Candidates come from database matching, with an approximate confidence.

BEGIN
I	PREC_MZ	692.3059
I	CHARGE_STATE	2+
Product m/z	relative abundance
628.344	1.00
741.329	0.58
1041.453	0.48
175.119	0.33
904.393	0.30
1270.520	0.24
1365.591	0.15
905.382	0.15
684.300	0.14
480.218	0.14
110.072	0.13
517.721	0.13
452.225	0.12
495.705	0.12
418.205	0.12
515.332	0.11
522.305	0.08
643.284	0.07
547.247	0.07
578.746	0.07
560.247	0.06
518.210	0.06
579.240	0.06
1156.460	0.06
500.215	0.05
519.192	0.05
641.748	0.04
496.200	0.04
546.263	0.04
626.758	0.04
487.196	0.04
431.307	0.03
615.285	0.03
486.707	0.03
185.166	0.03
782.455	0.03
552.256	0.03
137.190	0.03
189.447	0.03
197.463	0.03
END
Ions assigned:
- 175.119: y1 +R
- 418.205: y4 +AGD
- 547.247: y5 +E
- 684.300: y6 +H
- 741.329: y7 +G
- 904.393: y8 +Y
- 1041.453: y9 +H
- 578.746: y10^2 +D
- 1270.520: y11 +N
- 480.218: b4
- 643.284: b5 +Y
- 626.758: y11-H2O^2
- 452.225: a4
- 615.285: a5
- 487.196: int. YGHE
- 110.072: immonium H
Candidate peptides:
#1 INDHYGHEAGDR (99%)
Modified residues: none
Monoisotopic mass: 1382.5963 Da
Matched intensity: 54%
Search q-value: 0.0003
Protein match: diguanylate cyclase (HWQ14_18580, A0A7H8UHY1)
Location: 219-230
Stretches of unproven order: A9-D11

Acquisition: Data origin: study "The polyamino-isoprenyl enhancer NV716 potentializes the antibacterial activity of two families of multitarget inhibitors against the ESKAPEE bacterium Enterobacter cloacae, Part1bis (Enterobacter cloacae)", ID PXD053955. The sample analysed here came from Enterobacter cloacae. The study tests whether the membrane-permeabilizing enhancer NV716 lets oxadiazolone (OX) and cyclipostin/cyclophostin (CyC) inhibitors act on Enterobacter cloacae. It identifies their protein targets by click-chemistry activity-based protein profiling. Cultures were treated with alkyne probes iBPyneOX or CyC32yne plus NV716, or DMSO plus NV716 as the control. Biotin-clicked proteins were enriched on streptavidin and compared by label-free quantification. The sample: strain: ATCC 23355; material: cell lysate; extract: streptavidin enrichment of click-labelled proteins. Protease: trypsin. The mass spectrometer used for acquisition was Q Exactive Plus. The software merged each recognised isotope cluster into one peak at charge 1.